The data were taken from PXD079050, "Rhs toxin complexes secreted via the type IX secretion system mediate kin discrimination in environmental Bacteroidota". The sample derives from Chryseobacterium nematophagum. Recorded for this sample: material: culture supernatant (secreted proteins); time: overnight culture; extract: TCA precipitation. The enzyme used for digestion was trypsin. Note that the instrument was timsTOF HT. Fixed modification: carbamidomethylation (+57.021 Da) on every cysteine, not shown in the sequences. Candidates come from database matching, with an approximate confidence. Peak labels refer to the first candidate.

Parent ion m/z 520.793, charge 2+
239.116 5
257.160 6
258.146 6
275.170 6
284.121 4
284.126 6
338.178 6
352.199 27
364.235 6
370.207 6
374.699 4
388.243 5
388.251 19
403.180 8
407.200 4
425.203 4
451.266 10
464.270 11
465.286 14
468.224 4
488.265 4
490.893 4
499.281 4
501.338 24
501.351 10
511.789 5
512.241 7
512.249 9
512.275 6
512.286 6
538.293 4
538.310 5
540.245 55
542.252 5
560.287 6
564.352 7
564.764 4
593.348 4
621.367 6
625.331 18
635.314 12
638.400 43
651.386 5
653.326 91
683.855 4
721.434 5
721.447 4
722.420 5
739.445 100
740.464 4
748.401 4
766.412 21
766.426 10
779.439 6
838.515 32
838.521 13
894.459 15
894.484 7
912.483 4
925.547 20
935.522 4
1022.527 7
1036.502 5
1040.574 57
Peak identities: 275.170 -> y2 | 388.251 -> y3 | 501.338 -> y4 | 638.400 -> y5 | 739.445 -> y6 | 838.515 -> y7 | 925.547 -> y8 | 403.180 -> b4 | 540.245 -> b5 | 653.326 -> b6 | 766.412 -> b7 | 894.459 -> b8 | 257.160 -> y2-H2O | 258.146 -> y2-NH3 | 621.367 -> y5-NH3 | 721.434 -> y6-H2O | 722.420 -> y6-NH3 | 284.126 -> b3-H2O | 635.314 -> b6-H2O | 748.401 -> b7-H2O | 374.699 -> b7-H2O++ | 512.249 -> a5 | 625.331 -> a6 | 511.789 -> p-H2O++ | 512.275 -> p-NH3++ | 1040.574 -> p | 239.116 -> internal TH | 352.199 -> internal THI | 364.235 -> internal HII | 451.266 -> internal VTHI
Candidates:
1. DSVTHIIQK [99%]
Molecular formula: C45H77N13O15; Share of listed intensity explained: 76%; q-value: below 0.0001; Measured neutral mass: 1039.571 Da